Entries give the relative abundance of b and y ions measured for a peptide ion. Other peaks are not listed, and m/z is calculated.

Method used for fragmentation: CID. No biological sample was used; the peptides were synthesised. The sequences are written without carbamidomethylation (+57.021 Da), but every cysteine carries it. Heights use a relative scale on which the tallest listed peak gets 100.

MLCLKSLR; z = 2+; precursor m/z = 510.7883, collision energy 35
175.1190 16 y(1)
245.1318 12 b(2)
252.1686 2 y(4)++
288.2030 12 y(2)
308.7107 1 y(5)++
367.1904 74 b(6)++
375.2350 40 y(3)
388.7260 100 y(6)++
405.1625 39 b(3)
445.2680 35 y(7)++
503.3300 49 y(4)
518.2465 5 b(4)
616.4141 40 y(5)
646.3415 3 b(5)
733.3735 66 b(6)
776.4447 67 y(6)
846.4576 22 b(7)
889.5288 9 y(7)

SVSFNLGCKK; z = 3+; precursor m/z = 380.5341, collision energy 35
147.1128 1 y(1)
187.1077 9 b(2)
218.1228 1 y(3)++
246.6336 1 y(4)++
274.1397 1 b(3)
275.2078 1 y(2)
303.1756 1 y(5)++
360.1971 1 y(6)++
433.7313 2 y(7)++
435.2384 1 y(3)
477.2473 100 y(8)++
492.2599 1 y(4)
497.2448 1 b(9)++
526.7815 1 y(9)++
535.2511 1 b(5)
605.3439 1 y(5)
648.3351 1 b(6)
705.3566 1 b(7)
719.3868 1 y(6)
866.4553 1 y(7)

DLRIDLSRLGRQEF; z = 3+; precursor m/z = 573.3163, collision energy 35
166.0863 7 y(1)
193.1133 1 b(3)++
229.1183 5 b(2)
249.6554 1 b(4)++
290.1479 1 y(4)++
295.1288 3 y(2)
307.1689 1 b(5)++
318.6586 1 y(5)++
375.2007 2 y(6)++
385.2194 4 b(3)
407.2269 4 b(7)++
453.2512 4 y(7)++
485.2774 6 b(8)++
496.7672 3 y(8)++
498.3035 41 b(4)
541.8195 15 b(9)++
553.3093 100 y(9)++
570.3302 1 b(10)++
579.2885 3 y(4)
610.8228 8 y(10)++
613.3304 37 b(5)
636.3100 10 y(5)
648.3807 8 b(11)++
667.3647 19 y(11)++
712.4100 7 b(12)++
726.4145 5 b(6)
745.4153 11 y(12)++
749.3940 15 y(6)
776.9313 40 b(13)++
813.4465 4 b(7)
905.4952 3 y(7)
969.5476 1 b(8)
992.5272 1 y(8)
1082.6317 1 b(9)
1139.6531 1 b(10)
1220.6382 1 y(10)

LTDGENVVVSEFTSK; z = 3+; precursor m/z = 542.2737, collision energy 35
168.0999 1 y(3)++
215.1390 20 b(2)
234.1448 3 y(2)
306.1554 2 y(5)++
330.1660 3 b(3)
335.1925 2 y(3)
349.6714 5 y(6)++
387.1874 2 b(4)
399.2056 13 y(7)++
448.7398 14 y(8)++
482.2609 8 y(4)
498.2740 22 y(9)++
516.2300 13 b(5)
555.2955 2 y(10)++
611.3035 16 y(5)
630.2729 22 b(6)
648.3275 16 y(12)++
698.3356 50 y(6)
705.8410 34 y(13)++
729.3414 100 b(7)
756.3648 12 y(14)++
797.4039 61 y(7)
828.4098 52 b(8)
896.4724 13 y(8)
927.4782 14 b(9)
995.5408 1 y(9)
1014.5102 1 b(10)
1109.5837 1 y(10)
1143.5529 1 b(11)
1290.6212 1 b(12)
1478.7009 1 b(14)

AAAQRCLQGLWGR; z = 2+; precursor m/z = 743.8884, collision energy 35
214.1186 1 b(3)
232.1404 8 y(2)
342.1772 3 b(4)
386.2001 1 b(7)++
415.2376 1 y(7)++
418.2197 25 y(3)
450.2294 2 b(8)++
478.7402 5 b(9)++
495.2529 1 y(8)++
498.2783 16 b(5)
531.3038 9 y(4)
535.2822 3 b(10)++
573.3035 5 y(9)++
588.3253 46 y(5)
628.3218 11 b(11)++
637.3328 4 y(10)++
656.8326 6 b(12)++
658.3090 13 b(6)
672.8513 8 y(11)++
708.3699 5 y(12)++
716.3839 100 y(6)
771.3930 12 b(7)
829.4679 26 y(7)
899.4516 30 b(8)
956.4731 14 b(9)
989.4985 52 y(8)
1069.5571 60 b(10)
1145.5996 1 y(9)
1255.6365 12 b(11)
1273.6582 1 y(10)
1312.6580 22 b(12)

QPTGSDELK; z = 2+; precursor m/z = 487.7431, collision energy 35
147.1128 15 y(1)
226.1186 7 b(2)
260.1969 25 y(2)
296.1529 1 y(5)++
327.1663 1 b(3)
375.1874 100 y(7)++
384.1878 5 b(4)
389.2395 9 y(3)
423.7138 7 y(8)++
504.2664 62 y(4)
586.2467 2 b(6)
591.2985 19 y(5)
648.3199 46 y(6)
715.2893 6 b(7)
749.3676 21 y(7)
828.3734 2 b(8)
846.4203 2 y(8)

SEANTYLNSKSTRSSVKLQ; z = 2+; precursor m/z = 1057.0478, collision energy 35
388.2554 4 y(3)
402.1619 1 b(4)
487.3239 1 y(4)
503.2096 2 b(5)
503.2880 2 y(9)++
554.7671 1 b(10)++
567.3355 1 y(10)++
574.3559 2 y(5)
661.3879 2 y(6)
666.2729 2 b(6)
667.8730 2 y(12)++
770.3735 1 b(14)++
779.3570 5 b(7)
805.9467 2 y(14)++
817.4890 4 y(7)
856.4705 3 y(15)++
863.4238 5 b(16)++
893.4000 2 b(8)
913.4919 7 y(16)++
918.5367 17 y(8)
927.4713 62 b(17)++
949.0105 37 y(17)++
980.4319 1 b(9)
984.0132 100 b(18)++
1005.5687 23 y(9)
1013.5318 2 y(18)++
1108.5270 1 b(10)
1133.6637 6 y(10)
1195.5590 7 b(11)
1220.6957 18 y(11)
1296.6067 1 b(12)
1334.7386 14 y(12)
1447.8228 15 y(13)
1452.7078 4 b(13)
1539.7397 2 b(14)
1610.8860 4 y(14)
1626.7719 2 b(15)
1711.9337 1 y(15)
1725.8402 10 b(16)
1853.9352 1 b(17)
1897.0138 1 y(17)

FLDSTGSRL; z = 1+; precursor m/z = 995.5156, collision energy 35
288.2030 1 y(2)
375.2350 1 y(3)
376.1867 1 b(3)
432.2565 1 y(4)
463.2187 1 b(4)
533.3042 2 y(5)
564.2664 1 b(5)
620.3362 100 y(6)
621.2878 3 b(6)
708.3199 1 b(7)
735.3632 6 y(7)
848.4472 1 y(8)
864.4210 15 b(8)

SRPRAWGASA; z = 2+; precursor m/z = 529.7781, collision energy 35
177.0870 13 y(2)
244.1404 23 b(2)
248.1241 1 y(3)
284.6693 3 b(5)++
305.1456 1 y(4)
341.1932 1 b(3)
359.6852 1 y(7)++
377.7090 4 b(6)++
406.2197 7 b(7)++
408.2116 3 y(8)++
441.7383 15 b(8)++
485.2543 47 b(9)++
486.2621 8 y(9)++
491.2249 7 y(5)
497.2943 10 b(4)
562.2620 2 y(6)
568.3314 5 b(5)
718.3631 2 y(7)
754.4107 1 b(6)
811.4322 1 b(7)
815.4158 100 y(8)
882.4693 1 b(8)
969.5013 1 b(9)
971.5170 1 y(9)

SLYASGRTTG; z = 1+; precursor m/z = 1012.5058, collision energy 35
364.1867 10 b(3)
434.2358 3 y(4)
435.2238 9 b(4)
491.2572 9 y(5)
522.2559 6 b(5)
578.2892 13 y(6)
579.2773 5 b(6)
649.3264 13 y(7)
735.3784 100 b(7)
812.3897 13 y(8)
836.4261 21 b(8)
925.4738 4 y(9)
937.4738 23 b(9)

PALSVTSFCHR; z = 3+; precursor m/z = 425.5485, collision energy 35
156.5926 1 y(2)++
169.0972 22 b(2)
175.1190 5 y(1)
236.6079 5 y(3)++
282.1812 9 b(3)
310.1421 21 y(4)++
312.1779 13 y(2)
353.6581 27 y(5)++
369.2133 5 b(4)
404.1819 21 y(6)++
453.7162 13 y(7)++
468.2816 9 b(5)
472.2085 34 y(3)
497.2322 45 y(8)++
550.7633 2 b(10)++
553.7742 100 y(9)++
569.3293 4 b(6)
589.2928 62 y(10)++
619.2769 22 y(4)
656.3614 4 b(7)
706.3090 23 y(5)
803.4298 1 b(8)
807.3566 11 y(6)
906.4250 2 y(7)
963.4604 1 b(9)
993.4571 1 y(8)

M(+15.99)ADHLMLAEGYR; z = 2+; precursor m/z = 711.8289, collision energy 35
219.0798 5 b(2)
334.1067 8 b(3)
338.1823 3 y(2)
354.6874 1 y(6)++
358.1487 1 b(6)++
395.2037 50 y(3)
420.2076 9 y(7)++
450.2093 1 b(8)++
471.1656 20 b(4)
524.2463 21 y(4)
545.2791 41 y(9)++
584.2497 34 b(5)
595.2834 64 y(5)
602.7926 24 y(10)++
624.7730 7 b(11)++
638.3112 20 y(11)++
708.3675 3 y(6)
715.2902 5 b(6)
828.3743 23 b(7)
839.4080 100 y(7)
899.4114 14 b(8)
952.4921 59 y(8)
1028.4540 34 b(9)
1085.4755 8 b(10)
1089.5510 50 y(9)
1204.5779 36 y(10)
1248.5387 32 b(11)
1275.6150 7 y(11)

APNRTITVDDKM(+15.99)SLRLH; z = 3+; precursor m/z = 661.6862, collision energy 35
213.1346 1 y(3)++
220.1242 1 b(4)++
269.1608 5 y(2)
283.1401 1 b(3)
313.1927 3 y(5)++
327.1901 2 b(6)++
377.7140 5 b(7)++
386.7104 10 y(6)++
425.2619 12 y(3)
427.2481 4 b(8)++
439.2412 3 b(4)
450.7578 44 y(7)++
484.7616 3 b(9)++
508.2713 98 y(8)++
538.3460 14 y(4)
540.2889 7 b(5)
542.2751 6 b(10)++
565.7848 10 y(9)++
606.3226 17 b(11)++
625.3780 63 y(5)
653.3729 27 b(6)
679.8403 10 b(12)++
722.3848 2 y(12)++
723.3563 7 b(13)++
754.4206 15 b(7)
772.4134 50 y(6)
779.8983 3 b(14)++
850.9592 4 y(14)++
853.4890 29 b(8)
857.9489 27 b(15)++
900.5084 34 y(7)
907.9807 2 y(15)++
914.4909 88 b(16)++
956.5071 1 y(16)++
968.5160 100 b(9)
1015.5353 1 y(8)
1083.5430 50 b(10)
1130.5623 5 y(9)
1211.6378 14 b(11)
1229.6307 1 y(10)
1330.6783 1 y(11)
1358.6732 1 b(12)
1445.7053 1 b(13)

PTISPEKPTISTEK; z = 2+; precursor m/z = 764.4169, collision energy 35
276.1554 3 y(2)
312.1918 5 b(3)
377.2031 5 y(3)
377.2107 5 b(7)++
388.2134 1 y(7)++
399.2238 14 b(4)
425.7371 1 b(8)++
452.2609 1 y(8)++
464.2351 16 y(4)
476.2609 1 b(9)++
496.2766 2 b(5)
516.7822 1 y(9)++
565.3086 21 y(10)++
576.3190 2 b(11)++
577.3192 5 y(5)
608.8246 16 y(11)++
625.3192 10 b(6)
665.3666 27 y(12)++
678.3668 2 y(6)
691.3641 4 b(13)++
715.8905 24 y(13)++
753.4141 15 b(7)
775.4196 36 y(7)
850.4669 1 b(8)
903.5146 22 y(8)
951.5146 3 b(9)
1032.5571 6 y(9)
1064.5986 16 b(10)
1129.6100 100 y(10)
1151.6306 5 b(11)
1216.6420 40 y(11)
1252.6783 4 b(12)
1329.7261 7 y(12)
1381.7209 10 b(13)
1430.7737 1 y(13)